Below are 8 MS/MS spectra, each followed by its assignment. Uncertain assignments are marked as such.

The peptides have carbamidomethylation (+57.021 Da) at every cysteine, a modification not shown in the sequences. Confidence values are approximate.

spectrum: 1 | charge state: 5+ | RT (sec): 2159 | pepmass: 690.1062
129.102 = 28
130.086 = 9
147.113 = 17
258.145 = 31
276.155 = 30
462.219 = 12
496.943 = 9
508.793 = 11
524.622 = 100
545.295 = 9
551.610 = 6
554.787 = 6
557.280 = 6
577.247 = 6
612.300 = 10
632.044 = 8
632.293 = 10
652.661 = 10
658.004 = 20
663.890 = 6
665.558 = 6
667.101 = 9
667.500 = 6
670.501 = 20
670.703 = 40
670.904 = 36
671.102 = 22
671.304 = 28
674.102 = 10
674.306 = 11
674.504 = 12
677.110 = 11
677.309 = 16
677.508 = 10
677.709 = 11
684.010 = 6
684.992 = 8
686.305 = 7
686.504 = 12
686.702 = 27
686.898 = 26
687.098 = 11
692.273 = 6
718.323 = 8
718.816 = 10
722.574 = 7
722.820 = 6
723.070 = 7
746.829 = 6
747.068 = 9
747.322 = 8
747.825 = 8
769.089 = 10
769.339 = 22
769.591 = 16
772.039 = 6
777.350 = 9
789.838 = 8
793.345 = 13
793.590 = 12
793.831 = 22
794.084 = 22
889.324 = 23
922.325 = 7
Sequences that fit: unassigned

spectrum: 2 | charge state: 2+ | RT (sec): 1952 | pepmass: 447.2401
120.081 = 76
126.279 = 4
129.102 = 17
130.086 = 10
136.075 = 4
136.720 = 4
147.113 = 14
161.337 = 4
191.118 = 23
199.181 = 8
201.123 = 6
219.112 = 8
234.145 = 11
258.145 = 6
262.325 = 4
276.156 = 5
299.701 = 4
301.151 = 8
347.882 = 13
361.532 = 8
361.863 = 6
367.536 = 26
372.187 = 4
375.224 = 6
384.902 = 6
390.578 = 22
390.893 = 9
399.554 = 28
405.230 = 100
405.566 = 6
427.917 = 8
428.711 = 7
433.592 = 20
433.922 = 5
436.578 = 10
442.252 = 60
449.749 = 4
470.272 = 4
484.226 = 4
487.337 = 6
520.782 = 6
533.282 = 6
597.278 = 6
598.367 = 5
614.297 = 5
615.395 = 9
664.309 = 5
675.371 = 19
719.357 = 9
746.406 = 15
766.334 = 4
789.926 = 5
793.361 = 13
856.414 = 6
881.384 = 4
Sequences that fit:
  FASNVVEK | more likely than not, 80%
Identified fragments: 147.113 y(1)+, 276.156 y(2)+, 375.224 y(3)+, 675.371 y(6)+, 746.406 y(7)+, 219.112 b(2)+, 129.102 y(1)-H2O+, 130.086 y(1)-NH3+, 258.145 y(2)-H2O+, 191.118 a(2)+, 301.151 int. SNV, 372.187 int. ASNV, 120.081 immonium F

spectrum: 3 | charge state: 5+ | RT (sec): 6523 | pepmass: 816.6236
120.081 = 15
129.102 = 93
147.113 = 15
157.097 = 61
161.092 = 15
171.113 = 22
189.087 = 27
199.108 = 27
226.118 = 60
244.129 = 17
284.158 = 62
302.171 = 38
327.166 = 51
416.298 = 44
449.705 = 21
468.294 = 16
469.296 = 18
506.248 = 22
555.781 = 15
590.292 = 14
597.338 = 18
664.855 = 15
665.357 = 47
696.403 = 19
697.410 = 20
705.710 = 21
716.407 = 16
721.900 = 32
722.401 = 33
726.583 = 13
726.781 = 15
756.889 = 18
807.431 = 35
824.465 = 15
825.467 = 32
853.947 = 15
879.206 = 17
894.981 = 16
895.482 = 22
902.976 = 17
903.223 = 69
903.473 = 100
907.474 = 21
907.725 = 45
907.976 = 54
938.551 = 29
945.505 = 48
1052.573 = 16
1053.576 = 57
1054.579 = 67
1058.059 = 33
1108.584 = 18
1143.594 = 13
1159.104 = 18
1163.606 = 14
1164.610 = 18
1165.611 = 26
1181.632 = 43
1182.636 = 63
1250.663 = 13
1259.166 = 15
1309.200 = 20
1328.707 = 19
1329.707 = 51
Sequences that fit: unknown

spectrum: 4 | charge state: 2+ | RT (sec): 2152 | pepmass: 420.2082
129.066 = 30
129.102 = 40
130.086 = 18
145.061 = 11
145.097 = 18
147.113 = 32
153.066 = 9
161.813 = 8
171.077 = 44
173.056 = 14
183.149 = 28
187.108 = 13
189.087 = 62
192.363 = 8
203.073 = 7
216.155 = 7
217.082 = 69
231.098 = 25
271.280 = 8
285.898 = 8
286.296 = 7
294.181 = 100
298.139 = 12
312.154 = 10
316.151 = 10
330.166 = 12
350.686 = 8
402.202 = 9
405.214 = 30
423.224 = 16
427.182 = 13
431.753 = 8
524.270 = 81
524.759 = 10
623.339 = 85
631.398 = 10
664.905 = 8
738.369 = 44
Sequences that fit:
  TDVTEFK | highly likely, 90%
Mods: none
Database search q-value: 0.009
Protein: PTB domain-containing adapter protein ced-6 isoform X1 (LOC113504275, A0A7E5WNI0)
Taxon: Trichoplusia ni
Identified fragments: 147.113 y(1)+, 294.181 y(2)+, 423.224 y(3)+, 524.270 y(4)+, 623.339 y(5)+, 738.369 y(6)+, 217.082 b(2)+, 316.151 b(3)+, 129.102 y(1)-H2O+, 130.086 y(1)-NH3+, 405.214 y(3)-H2O+, 298.139 b(3)-H2O+, 189.087 a(2)+, 231.098 int. TE, 312.154 int. VTE-H2O, 330.166 int. VTE

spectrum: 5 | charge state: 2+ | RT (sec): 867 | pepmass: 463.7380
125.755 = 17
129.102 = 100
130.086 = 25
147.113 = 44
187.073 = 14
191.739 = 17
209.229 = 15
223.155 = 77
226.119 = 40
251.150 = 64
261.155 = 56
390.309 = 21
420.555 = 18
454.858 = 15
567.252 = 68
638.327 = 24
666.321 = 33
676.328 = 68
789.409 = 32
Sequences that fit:
  HLSDNVNK | highly likely, 90%
Mods: none
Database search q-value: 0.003
Identified fragments: 147.113 y(1)+, 261.155 y(2)+, 676.328 y(6)+, 789.409 y(7)+, 251.150 b(2)+, 567.252 b(5)+, 666.321 b(6)+, 129.102 y(1)-H2O+, 130.086 y(1)-NH3+, 223.155 a(2)+, 638.327 a(6)+

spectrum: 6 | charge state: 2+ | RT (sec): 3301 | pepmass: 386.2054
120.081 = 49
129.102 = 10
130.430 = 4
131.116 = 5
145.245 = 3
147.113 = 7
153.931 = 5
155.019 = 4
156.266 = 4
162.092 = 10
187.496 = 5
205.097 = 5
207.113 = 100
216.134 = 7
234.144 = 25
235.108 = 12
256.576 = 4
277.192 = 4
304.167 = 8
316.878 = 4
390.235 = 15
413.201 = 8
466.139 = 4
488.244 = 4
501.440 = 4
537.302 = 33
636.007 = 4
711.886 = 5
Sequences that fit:
  SFFGVSK | about even, 60%
Identified fragments: 147.113 y(1)+, 234.144 y(2)+, 390.235 y(4)+, 537.302 y(5)+, 235.108 b(2)+, 129.102 y(1)-H2O+, 216.134 y(2)-H2O+, 207.113 a(2)+, 205.097 int. FG, 304.167 int. FGV, 120.081 immonium F

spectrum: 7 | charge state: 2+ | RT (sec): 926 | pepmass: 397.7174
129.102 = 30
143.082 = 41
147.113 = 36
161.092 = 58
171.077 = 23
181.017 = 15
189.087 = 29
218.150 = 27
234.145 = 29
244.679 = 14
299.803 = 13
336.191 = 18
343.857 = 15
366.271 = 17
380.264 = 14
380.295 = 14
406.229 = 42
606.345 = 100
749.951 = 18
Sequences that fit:
  STSISTAK | more likely than not, 80%
Identified fragments: 147.113 y(1)+, 218.150 y(2)+, 406.229 y(4)+, 606.345 y(6)+, 189.087 b(2)+, 129.102 y(1)-H2O+, 171.077 b(2)-H2O+, 161.092 a(2)+

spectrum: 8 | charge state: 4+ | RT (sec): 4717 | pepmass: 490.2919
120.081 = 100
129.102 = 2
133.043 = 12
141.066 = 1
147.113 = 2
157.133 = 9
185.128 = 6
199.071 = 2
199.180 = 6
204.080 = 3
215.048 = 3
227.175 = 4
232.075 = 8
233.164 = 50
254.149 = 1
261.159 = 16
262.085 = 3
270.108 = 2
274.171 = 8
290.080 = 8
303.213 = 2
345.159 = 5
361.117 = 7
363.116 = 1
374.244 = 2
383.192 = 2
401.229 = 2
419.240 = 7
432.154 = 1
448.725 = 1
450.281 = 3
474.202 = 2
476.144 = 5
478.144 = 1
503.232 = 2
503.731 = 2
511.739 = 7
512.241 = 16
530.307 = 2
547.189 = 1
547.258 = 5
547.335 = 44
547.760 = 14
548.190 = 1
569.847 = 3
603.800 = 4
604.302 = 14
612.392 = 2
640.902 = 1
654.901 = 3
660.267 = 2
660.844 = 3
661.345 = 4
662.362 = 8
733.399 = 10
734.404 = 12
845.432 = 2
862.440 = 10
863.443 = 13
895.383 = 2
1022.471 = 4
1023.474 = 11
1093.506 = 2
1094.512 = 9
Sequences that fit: none found

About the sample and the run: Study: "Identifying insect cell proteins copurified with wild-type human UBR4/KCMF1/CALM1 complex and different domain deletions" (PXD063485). The sample comes from Trichoplusia ni. Sample conditions: strain: High Five cells; material: purified recombinant human UBR4/KCMF1/CALM1 complex with copurified insect proteins; extract: HisTrap affinity and size-exclusion purification. The protease here was trypsin. Fragmentation by HCD; spectra measured on Orbitrap Exploris 480.